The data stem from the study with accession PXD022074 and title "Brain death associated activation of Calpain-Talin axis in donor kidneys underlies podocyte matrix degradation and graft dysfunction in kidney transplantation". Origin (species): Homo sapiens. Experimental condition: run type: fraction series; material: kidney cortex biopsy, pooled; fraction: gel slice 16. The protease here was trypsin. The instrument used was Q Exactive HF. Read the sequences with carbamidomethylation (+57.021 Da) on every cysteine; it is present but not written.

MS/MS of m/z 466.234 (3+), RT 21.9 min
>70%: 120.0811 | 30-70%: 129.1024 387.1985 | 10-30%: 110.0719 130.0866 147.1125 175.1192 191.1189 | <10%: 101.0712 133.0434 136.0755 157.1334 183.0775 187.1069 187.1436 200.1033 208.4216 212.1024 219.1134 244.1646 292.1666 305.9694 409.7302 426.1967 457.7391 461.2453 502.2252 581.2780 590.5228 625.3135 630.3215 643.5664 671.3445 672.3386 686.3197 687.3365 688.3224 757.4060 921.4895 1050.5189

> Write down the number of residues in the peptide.
11 residues long.

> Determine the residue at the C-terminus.
Arginine, symbol R.

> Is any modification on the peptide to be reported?
Nope.

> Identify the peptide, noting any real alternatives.
FAQEYKKDPDR
Confidence: confident, 99%
Alternatives: none found

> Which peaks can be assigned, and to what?
101.0712 is imm Q; 120.0811 is imm F; 136.0755 is imm Y; 175.1192 is y1; 191.1189 is a2; 200.1033 is int(AQ); 219.1134 is b2; 292.1666 is int(YK); 387.1985 is y3; 461.2453 is y7++; 502.2252 is y4; 581.2780 is y9-NH3++; 625.3135 is y10++; 630.3215 is y5; 921.4895 is y7; 1050.5189 is y8